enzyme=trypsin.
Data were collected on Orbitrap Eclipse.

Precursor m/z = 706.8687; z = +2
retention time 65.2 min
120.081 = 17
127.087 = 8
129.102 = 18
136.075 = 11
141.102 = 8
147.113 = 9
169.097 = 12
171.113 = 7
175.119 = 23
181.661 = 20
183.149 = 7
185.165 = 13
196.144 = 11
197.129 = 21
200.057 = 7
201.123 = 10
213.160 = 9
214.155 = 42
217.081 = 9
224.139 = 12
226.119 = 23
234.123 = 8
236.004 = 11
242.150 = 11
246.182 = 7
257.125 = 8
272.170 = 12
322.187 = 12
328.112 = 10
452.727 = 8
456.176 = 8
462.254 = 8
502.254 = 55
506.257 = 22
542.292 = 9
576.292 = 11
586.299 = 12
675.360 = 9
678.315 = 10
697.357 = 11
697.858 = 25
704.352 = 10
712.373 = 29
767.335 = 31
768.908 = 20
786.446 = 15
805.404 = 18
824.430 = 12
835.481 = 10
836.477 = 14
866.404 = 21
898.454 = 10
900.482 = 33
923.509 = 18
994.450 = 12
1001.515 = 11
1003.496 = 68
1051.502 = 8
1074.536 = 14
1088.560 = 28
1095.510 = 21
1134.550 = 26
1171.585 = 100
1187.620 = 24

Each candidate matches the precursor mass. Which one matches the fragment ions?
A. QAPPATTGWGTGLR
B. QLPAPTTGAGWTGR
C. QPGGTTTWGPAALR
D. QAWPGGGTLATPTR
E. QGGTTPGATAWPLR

Best fit: B
Count of matched b and y ions: 1 for A, 10 for B, 3 for C, 1 for D and 1 for E.

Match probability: 0.99
Peak identities:
  1171.585 y12
  1003.496 y10
  502.254 y10++
  214.155 a2
  697.858 precursor-H2O++
  175.119 y1
  805.404 y8
  1074.536 y11
  224.139 b2-H2O
  586.299 y12++
  242.150 b2
  576.292 y5
  704.352 y7